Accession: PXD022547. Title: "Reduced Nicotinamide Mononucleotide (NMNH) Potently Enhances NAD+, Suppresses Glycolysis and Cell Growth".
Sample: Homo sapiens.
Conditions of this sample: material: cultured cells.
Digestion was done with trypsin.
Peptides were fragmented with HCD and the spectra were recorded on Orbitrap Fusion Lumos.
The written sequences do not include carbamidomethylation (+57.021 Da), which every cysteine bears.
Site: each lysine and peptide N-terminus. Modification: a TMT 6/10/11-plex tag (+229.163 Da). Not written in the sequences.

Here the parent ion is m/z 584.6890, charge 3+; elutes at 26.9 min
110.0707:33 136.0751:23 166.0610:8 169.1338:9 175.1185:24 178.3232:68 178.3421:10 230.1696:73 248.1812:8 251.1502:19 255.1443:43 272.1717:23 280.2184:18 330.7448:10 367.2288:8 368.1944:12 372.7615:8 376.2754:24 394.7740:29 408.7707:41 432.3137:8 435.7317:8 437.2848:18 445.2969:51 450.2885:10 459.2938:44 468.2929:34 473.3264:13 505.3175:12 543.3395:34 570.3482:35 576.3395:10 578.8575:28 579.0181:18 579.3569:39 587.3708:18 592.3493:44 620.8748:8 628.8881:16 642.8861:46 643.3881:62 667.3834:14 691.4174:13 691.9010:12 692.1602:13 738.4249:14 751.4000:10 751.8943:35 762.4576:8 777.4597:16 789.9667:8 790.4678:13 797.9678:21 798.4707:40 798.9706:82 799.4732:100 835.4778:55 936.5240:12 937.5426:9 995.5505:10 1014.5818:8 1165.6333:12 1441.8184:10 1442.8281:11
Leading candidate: KTQTPAAQPVPR
Match confidence: almost certain, 99%
Close rivals: none found
Elemental formula: C72[13C]8H136N20[15N]2O21 | Precursor mass error: -0.4 ppm | Bond coverage: 10 of 11 | From protein: Parafibromin (CDC73, Q6P1J9) | Protein's organism: Homo sapiens | Precursor neutral mass: 1751.045 Da
Annotated peaks:
m/z 230.1696: whole tag
m/z 643.3881: b8++ isotope
m/z 835.4778: y8+
m/z 642.8861: b8++
m/z 459.2938: b4++
m/z 255.1443: y2-NH3+
m/z 408.7707: b3++
m/z 579.3569: b7++ isotope
m/z 570.3482: b7-NH3++
m/z 543.3395: b6++
m/z 468.2929: y4+
m/z 578.8575: b7++
m/z 175.1185: y1+
m/z 272.1717: y2+
m/z 579.0181: precursor-NH3+++
m/z 667.3834: y6+
m/z 738.4249: y7+
m/z 691.4174: b9++
m/z 368.1944: internal-PAAQ
m/z 936.5240: y9+
m/z 1165.6333: y11+
m/z 450.2885: b4-H2O++